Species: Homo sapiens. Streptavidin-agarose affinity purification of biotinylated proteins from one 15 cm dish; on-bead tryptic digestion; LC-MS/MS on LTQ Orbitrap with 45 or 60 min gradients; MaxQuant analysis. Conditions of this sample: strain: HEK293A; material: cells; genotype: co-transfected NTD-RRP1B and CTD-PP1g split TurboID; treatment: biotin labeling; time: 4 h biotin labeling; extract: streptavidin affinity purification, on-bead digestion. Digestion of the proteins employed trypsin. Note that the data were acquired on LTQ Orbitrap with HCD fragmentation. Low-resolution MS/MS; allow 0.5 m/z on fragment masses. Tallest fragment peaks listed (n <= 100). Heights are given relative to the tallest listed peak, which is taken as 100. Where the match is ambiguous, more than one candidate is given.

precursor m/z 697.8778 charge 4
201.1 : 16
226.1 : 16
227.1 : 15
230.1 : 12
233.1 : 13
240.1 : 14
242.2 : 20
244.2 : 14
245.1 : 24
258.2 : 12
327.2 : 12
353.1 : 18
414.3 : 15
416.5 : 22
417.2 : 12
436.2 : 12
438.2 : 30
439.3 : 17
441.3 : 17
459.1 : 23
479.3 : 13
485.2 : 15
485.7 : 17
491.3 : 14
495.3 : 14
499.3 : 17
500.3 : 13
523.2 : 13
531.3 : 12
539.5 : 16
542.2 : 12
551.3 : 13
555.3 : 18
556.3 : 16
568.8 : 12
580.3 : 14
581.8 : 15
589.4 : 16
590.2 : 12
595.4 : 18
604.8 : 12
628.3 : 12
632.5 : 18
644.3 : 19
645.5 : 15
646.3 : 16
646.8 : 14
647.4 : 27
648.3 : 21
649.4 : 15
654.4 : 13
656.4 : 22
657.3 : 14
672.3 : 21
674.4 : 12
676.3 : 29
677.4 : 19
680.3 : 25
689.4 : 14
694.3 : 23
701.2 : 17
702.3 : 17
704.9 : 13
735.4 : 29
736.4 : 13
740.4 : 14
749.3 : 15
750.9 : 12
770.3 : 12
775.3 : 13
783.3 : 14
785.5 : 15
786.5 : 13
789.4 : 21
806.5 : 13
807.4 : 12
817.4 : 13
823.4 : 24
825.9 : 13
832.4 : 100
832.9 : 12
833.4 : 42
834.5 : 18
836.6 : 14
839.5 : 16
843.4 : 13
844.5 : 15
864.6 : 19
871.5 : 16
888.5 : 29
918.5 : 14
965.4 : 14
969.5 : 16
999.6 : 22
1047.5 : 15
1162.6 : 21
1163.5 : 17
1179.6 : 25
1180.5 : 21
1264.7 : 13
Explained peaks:
- 648.3: y5
- 735.4: y6
- 832.4: y7
- 969.5: y8
- 1179.6: y10
- 201.1: b2
- 258.2: b3
- 414.3: b4
- 656.4: b6
- 770.3: b7
- 871.5: b8
- 999.6: b9
- 244.2: y2-H2O
- 245.1: y2-NH3
- 1162.6: y10-NH3
- 240.1: b3-H2O
- 628.3: b11++ or a6
- 843.4: a8 or b22+++
- 736.4: y6 iso1
- 1163.5: y10-NH3 iso1
- 1180.5: y10 iso1
Possible peptides:
1) LSGRLENTKQQLQLPLHPSWEASR, probability 99%
Mods: none | Calculated mass: 2787.4780 Da | Bond coverage: 12 of 23 | Protein's organism: Homo sapiens | Stretches of unproven order: L1-S2, L5-E6, Q10-L14, P15-L16, W20-R24